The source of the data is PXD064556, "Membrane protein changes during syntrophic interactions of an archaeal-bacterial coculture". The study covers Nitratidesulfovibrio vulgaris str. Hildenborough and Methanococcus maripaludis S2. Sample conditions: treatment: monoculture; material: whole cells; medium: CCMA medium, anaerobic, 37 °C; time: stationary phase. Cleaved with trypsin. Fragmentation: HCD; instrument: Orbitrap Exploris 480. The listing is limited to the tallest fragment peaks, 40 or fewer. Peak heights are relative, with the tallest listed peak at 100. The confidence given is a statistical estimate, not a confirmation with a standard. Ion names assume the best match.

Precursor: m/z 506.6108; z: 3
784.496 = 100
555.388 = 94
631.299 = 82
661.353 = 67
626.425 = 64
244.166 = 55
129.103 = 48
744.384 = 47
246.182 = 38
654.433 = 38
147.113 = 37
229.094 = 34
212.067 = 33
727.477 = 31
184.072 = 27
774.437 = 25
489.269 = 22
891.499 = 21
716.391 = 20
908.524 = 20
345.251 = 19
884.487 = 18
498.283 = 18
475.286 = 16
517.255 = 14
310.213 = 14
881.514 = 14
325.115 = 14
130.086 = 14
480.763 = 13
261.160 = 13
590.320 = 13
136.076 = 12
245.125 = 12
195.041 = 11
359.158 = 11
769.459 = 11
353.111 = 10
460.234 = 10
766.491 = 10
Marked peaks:
  147.113 y1 +K
  475.286 y4 +KEA
  590.320 y5 +D
  661.353 y6 +A
  774.437 y7 +I
  460.234 b4
  517.255 b5 +G
  631.299 b6 +N
  744.384 b7 +L
  129.103 y1-H2O
  130.086 y1-NH3
  716.391 a7
Best hit: RATMGNLIADKEAK
Probability: 99%
Lower-ranked matches: none found
Formula: C63H112N20O21S; Monoisotopic mass: 1516.8032 Da; Precursor error: +4.9 ppm; Intensity explained: 34%; Bonds covered: 8 of 13; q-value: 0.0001; Precursor neutral mass: 1516.811 Da